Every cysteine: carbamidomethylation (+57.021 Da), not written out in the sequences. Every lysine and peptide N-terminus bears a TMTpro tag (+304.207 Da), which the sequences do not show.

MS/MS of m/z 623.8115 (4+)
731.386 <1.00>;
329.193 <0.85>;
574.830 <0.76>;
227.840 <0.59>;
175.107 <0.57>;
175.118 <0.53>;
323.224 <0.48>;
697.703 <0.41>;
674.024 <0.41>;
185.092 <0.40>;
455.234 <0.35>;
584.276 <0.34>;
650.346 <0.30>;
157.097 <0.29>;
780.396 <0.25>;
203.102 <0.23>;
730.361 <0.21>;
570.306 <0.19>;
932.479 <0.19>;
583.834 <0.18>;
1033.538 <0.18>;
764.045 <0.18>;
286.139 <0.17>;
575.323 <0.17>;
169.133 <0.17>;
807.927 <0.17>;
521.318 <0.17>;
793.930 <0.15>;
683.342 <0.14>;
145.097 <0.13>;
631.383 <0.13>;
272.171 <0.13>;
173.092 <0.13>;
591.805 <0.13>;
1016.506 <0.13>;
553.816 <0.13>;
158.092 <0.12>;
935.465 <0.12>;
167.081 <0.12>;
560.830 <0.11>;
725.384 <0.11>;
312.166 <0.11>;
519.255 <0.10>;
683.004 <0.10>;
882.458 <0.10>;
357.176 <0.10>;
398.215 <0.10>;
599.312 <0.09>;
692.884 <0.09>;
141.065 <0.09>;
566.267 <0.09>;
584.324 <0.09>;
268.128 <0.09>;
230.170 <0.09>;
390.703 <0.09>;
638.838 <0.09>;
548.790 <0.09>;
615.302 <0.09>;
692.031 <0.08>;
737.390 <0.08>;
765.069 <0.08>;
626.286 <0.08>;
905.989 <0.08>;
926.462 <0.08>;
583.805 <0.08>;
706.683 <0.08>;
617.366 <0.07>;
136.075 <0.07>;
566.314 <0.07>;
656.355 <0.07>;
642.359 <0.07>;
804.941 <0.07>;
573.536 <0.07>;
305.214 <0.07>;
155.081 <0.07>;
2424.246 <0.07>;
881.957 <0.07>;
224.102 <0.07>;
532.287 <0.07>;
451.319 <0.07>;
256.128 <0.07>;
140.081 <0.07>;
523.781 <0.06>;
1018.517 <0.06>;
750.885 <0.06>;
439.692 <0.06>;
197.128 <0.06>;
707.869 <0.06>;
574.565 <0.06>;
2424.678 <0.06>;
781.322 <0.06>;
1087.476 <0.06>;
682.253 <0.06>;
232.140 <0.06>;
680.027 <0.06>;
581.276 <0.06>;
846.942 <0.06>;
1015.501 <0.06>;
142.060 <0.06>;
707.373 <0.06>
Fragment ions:
y1+ +R: 175.118
y2+ +G: 232.140
y3+ +P: 329.193
y6+ +EGS[Phospho]: 682.253
y7+ +V: 781.322
y8++ +P: 439.692
y11++ +PGV: 566.267
b14++: 807.927
b16++ +PV: 905.989
y1-NH3+: 158.092
y3-NH3+: 312.166
y4-H3PO4+: 398.215
y5-H3PO4+: 455.234
y6-H3PO4+: 584.276
y7-H3PO4+: 683.342
y8-H3PO4+: 780.396
y8-H3PO4++: 390.703
y11-H3PO4+: 1033.538
y13-H3PO4++: 638.838
y14-H3PO4++: 707.373
y15-H3PO4++: 750.885
precursor-H3PO4++++: 599.312
internal VEG-H2O: 268.128
internal VEG: 286.139
tag ion: 305.214
y14-H3PO4++ isotope: 707.869
Suggested sequence: TTTAAGSSHSRPGVPVEGS[Phospho]PGR
Confidence: 99%
Modified residues: phosphorylation on S19 | Formula: C94[13C]7H168N31[15N]2O38P | Precursor error: +1.1 ppm | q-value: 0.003 | Protein: Metal transporter CNNM3 (CNNM3, Q8NE01) | Species: Homo sapiens | Stretches of unproven order: T1-R11, P12-V14, E17-S19

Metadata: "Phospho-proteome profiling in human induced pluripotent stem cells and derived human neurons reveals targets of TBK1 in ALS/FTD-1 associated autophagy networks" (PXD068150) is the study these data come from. Organism of origin: Homo sapiens. Conditions of this sample: method: TMTpro 18-plex, Orbitrap HCD MS2. The proteins were cleaved with trypsin. Peptides were fragmented with HCD.